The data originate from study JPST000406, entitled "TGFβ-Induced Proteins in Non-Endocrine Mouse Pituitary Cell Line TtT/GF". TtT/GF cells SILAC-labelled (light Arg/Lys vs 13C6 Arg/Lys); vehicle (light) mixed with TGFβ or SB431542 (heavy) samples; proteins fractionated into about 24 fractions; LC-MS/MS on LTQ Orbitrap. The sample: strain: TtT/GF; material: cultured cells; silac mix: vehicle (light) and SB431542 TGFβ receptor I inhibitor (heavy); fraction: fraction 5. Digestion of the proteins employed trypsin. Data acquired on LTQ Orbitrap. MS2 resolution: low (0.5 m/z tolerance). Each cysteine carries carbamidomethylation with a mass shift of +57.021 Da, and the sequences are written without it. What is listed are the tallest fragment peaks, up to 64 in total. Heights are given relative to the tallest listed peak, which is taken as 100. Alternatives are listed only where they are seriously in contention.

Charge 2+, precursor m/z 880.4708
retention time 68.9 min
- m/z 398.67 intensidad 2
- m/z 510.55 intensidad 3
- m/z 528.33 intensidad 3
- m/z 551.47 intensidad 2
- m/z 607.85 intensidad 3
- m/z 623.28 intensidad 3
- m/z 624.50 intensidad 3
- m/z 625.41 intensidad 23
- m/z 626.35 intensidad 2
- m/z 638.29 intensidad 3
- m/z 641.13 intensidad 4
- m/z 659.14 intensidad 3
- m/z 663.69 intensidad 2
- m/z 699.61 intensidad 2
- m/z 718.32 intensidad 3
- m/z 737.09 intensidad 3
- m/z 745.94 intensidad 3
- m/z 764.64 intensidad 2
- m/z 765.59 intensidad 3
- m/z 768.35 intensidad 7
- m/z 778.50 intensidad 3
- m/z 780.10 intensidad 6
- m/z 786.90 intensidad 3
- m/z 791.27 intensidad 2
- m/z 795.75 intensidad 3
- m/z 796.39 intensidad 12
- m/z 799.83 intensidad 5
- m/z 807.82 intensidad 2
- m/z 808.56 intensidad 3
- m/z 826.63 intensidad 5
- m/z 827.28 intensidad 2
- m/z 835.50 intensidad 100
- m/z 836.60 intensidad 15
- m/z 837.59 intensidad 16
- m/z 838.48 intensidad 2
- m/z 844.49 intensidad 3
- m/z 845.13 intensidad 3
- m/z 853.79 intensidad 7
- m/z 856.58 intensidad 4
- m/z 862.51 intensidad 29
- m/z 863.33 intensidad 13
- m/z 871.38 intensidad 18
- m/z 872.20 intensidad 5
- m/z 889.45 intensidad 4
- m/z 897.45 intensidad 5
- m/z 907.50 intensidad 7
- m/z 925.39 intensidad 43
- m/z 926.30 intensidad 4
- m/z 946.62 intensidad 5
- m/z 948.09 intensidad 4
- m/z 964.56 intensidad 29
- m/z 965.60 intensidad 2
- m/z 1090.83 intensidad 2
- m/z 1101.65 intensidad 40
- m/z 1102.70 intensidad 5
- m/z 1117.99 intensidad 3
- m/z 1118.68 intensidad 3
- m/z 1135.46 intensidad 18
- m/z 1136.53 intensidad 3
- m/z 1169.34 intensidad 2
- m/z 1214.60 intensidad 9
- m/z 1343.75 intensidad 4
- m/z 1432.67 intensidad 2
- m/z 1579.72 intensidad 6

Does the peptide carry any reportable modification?
Yes, it bears a heavy SILAC label on R15.

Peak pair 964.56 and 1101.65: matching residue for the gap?
Gap of 137.09 observed, consistent with residue mass 137.06 for histidine (H).

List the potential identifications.
STVEELHEPIPSLFR[+6.0201]
Assignment confidence: secure, 99%

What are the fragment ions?
  528.33 y4
  625.41 y5
  835.50 y7
  964.56 y8
  1101.65 y9
  551.47 y9²⁺
  1343.75 y11
  796.39 b7
  925.39 b8
  1135.46 b10
  1432.67 b13
  1579.72 b14
  946.62 y8-H2O
  907.50 b8-H2O
  768.35 a7
  897.45 a8
  1214.60 b11-H2O or y10
  871.38 precursor-H2O²⁺
  626.35 y5 iso1
  836.60 y7 iso1
  926.30 b8 iso1
  965.60 y8 iso1
  1102.70 y9 iso1
  1136.53 b10 iso1

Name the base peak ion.
What appears at m/z 835.50 is y7, namely the last 7 residues (PIPSLFR), charge 1+.